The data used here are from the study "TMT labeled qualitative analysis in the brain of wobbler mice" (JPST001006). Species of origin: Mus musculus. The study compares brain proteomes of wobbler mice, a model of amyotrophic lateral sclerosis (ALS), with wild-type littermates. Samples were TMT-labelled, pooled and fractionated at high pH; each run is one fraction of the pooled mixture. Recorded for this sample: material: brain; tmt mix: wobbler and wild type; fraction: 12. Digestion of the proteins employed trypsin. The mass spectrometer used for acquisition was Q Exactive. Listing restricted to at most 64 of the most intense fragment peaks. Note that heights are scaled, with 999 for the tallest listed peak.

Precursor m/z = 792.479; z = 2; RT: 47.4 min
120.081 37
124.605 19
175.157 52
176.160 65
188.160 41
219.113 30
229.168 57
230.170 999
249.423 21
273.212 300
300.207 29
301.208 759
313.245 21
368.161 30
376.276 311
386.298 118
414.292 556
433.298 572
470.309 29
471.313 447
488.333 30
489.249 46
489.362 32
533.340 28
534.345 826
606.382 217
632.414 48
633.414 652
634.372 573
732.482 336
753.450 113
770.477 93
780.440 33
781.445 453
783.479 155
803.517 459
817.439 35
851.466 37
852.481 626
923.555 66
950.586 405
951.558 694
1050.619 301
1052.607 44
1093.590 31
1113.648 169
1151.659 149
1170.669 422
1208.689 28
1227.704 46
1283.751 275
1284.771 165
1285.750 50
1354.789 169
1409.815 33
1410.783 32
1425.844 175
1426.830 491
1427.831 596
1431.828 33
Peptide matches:
#1 [TMT6plex]-ALGYFAVVTGK[TMT6plex] [0.99]
Share of listed intensity explained: 81%
Bond coverage: 10 of 10
Neutral mass: 1582.943 Da
Explained peaks: 120.081 immonium F, 219.113 internal FA, 230.170 cleaved tag, 273.212 a1, 301.208 b1, 368.161 internal GYF, 376.276 y1, 386.298 a2, 414.292 b2, 433.298 y2, 471.313 b3, 534.345 y3, 606.382 a4, 633.414 y4, 634.372 b4, 732.482 y5, 753.450 a5, 781.445 b5, 783.479 precursor-18^2, 803.517 y6, 852.481 b6, 923.555 a7, 950.586 y7, 951.558 b7, 1050.619 b8, 1113.648 y8, 1151.659 b9, 1170.669 y9, 1208.689 b10, 1283.751 y10